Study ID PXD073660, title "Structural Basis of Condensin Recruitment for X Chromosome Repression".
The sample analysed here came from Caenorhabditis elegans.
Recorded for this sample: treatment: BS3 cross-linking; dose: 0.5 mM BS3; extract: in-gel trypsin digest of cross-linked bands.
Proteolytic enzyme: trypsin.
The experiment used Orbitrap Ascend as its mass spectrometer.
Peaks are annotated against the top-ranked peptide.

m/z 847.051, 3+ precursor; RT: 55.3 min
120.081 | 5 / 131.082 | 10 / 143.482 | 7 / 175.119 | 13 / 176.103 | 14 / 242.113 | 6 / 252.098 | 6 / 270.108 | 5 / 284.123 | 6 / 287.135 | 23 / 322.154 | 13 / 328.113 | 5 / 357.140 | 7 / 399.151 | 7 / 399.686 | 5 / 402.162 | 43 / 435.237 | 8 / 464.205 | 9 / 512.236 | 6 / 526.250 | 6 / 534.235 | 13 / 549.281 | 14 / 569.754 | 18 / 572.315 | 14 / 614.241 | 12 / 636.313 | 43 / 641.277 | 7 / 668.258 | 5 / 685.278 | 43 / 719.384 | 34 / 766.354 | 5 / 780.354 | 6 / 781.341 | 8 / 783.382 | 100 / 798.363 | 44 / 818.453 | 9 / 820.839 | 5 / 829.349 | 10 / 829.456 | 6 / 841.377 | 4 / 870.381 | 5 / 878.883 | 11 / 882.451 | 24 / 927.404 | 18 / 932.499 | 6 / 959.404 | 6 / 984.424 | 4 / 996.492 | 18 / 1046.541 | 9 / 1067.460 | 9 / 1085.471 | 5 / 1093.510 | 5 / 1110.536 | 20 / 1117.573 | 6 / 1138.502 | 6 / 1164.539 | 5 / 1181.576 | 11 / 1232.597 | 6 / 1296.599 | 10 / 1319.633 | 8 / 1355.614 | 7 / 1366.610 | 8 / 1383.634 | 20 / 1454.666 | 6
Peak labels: 175.119 y1; 322.154 y2; 435.237 y3; 549.281 y4; 636.313 y5; 783.382 y6; 882.451 y7; 996.492 y8; 1110.536 y9; 1181.576 y10; 1296.599 y11; 1383.634 y12; 1454.666 y13; 287.135 b2; 402.162 b3; 614.241 b5; 685.278 b6; 798.363 b7; 927.404 b8; 984.424 b9; 1085.471 b10; 572.315 y5-CH4SO; 719.384 y6-CH4SO; 766.354 y6-NH3; 818.453 y7-CH4SO; 932.499 y8-CH4SO; 1046.541 y9-CH4SO; 1093.510 y9-NH3; 1117.573 y10-CH4SO; 1164.539 y10-NH3; 1232.597 y11-CH4SO; 1319.633 y12-CH4SO; 1366.610 y12-NH3; 270.108 b2-NH3; 668.258 b6-NH3; 780.354 b7-H2O; 781.341 b7-NH3; 1067.460 b10-H2O; 1138.502 b11-H2O; 131.082 a1; 841.377 precursor-NH3^3+; 284.123 int. PDA; 328.113 int. DPD; 399.151 int. DPDA; 526.250 int. PDAIE; 120.081 immonium F
Proposed peptide: (+57.02)-TQDPDAIEGTASDANNVFSNLM(+15.99)R (confidence 0.60)
Precursor neutral mass: 2538.131 Da